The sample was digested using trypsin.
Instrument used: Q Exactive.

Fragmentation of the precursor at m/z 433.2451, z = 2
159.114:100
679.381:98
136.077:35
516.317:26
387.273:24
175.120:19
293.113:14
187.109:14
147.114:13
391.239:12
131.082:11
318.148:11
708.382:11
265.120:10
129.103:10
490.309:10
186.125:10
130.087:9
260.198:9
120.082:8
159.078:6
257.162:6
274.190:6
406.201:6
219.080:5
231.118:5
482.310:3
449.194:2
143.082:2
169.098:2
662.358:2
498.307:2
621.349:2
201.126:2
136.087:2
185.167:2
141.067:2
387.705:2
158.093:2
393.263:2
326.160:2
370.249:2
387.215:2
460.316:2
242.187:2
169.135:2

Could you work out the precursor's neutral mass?
864.476 Da, from (m/z − 1.00728) × 2.

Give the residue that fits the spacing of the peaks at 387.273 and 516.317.
The difference is 129.044, which corresponds to glutamate (E), residue mass 129.043.

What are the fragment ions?
y(1) at 175.120, y(2) at 274.190, y(3) at 387.273, y(4) at 516.317, y(5) at 679.381, b(2) at 187.109, y(1)-NH3 at 158.093, y(2)-NH3 at 257.162, y(3)-NH3 at 370.249, y(4)-H2O at 498.307, y(5)-NH3 at 662.358, b(2)-H2O at 169.098, a(2) at 159.114, int. YE-CO at 265.120, int. YE at 293.113, int. YEI at 406.201, Y immonium at 136.077

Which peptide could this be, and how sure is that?
- SVYEIVR (high)

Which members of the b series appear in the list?
b2.